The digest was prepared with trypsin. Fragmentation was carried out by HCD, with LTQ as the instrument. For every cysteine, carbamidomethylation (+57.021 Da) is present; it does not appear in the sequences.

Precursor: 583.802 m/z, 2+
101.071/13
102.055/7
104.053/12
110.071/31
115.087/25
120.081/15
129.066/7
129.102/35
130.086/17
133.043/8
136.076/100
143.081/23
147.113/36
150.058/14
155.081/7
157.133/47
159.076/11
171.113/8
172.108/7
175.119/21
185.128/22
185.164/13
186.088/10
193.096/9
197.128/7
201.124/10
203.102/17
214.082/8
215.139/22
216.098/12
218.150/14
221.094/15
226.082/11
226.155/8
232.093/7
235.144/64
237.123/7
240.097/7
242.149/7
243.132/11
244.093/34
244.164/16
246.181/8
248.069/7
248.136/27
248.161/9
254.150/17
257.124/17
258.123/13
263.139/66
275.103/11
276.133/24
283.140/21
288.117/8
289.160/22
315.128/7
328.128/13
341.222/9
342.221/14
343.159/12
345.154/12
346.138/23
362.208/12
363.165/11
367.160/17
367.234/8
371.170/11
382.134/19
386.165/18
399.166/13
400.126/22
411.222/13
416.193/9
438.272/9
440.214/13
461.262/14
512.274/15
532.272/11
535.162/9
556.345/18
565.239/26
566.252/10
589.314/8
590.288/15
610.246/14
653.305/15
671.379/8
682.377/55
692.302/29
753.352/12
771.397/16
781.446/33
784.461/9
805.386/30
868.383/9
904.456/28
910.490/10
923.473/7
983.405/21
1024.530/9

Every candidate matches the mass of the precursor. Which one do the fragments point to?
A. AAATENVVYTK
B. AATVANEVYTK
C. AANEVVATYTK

Best fit: C
In terms of matched b and y ions, the counts are 6 for A, 6 for B and 11 for C.

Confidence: fairly confident, 90%
Peak annotations: 136.076 imm(Y); 682.377 y6+; 147.113 y1+; 129.102 y1-H2O+; 781.446 y7+; 115.087 a2+; 143.081 b2+; 386.165 b4+; 257.124 b3+; 130.086 y1-NH3+; 512.274 y4+; 411.222 y3+; 343.159 int(NEV); 910.490 y8+; 248.161 y2+; 1024.530 y9+; 240.097 b3-NH3+; 315.128 int(ANE); 102.055 imm(E)